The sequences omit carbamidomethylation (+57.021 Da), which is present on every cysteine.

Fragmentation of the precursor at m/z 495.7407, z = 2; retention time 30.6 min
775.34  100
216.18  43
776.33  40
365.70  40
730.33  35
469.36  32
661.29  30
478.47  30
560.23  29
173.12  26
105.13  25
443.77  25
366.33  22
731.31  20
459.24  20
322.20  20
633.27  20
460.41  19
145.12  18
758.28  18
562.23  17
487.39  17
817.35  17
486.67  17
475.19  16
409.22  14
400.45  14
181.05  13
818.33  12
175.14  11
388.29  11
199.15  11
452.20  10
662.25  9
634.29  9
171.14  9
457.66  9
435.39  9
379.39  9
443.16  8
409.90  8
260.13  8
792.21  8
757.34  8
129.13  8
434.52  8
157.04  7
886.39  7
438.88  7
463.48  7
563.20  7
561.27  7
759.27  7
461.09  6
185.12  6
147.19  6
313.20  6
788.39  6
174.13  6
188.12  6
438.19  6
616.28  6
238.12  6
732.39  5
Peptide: SQNTTHFR
Confidence in the match: confident, 99%
Formula: C41H63N15O14
Precursor error: -1.1 ppm
Source protein: Cholesterol side-chain cleavage enzyme, mitochondrial (Cyp11a1, Q9QZ82)
Location: 440-447
Protein's organism: Mus musculus
Order taken from the database: none
Fragment ions:
157.04	y1-H2O
175.14	y1
188.12	a2
216.18	b2
313.20	b3-NH3
322.20	y2
388.29	y6++
452.20	y7++
459.24	y3
486.67	p-H2O++
560.23	y4
561.27	y4 13C
661.29	y5
662.25	y5 13C
757.34	y6-H2O
775.34	y6
776.33	y6 13C
788.39	a7
886.39	y7-NH3

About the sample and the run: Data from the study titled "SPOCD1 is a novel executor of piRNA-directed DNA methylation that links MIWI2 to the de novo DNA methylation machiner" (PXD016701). The sample is from Mus musculus. Sample details: material: foetal testis; time: embryonic day 16.5; genotype: Spocd1 HA-tagged (Spocd1HA/+); treatment: benzonase; extract: anti-HA immunoprecipitation. The protease here was trypsin. The mass spectrometer used was Orbitrap Fusion Lumos, with HCD as the fragmentation method. Expect fragment mass errors of up to 0.5 m/z.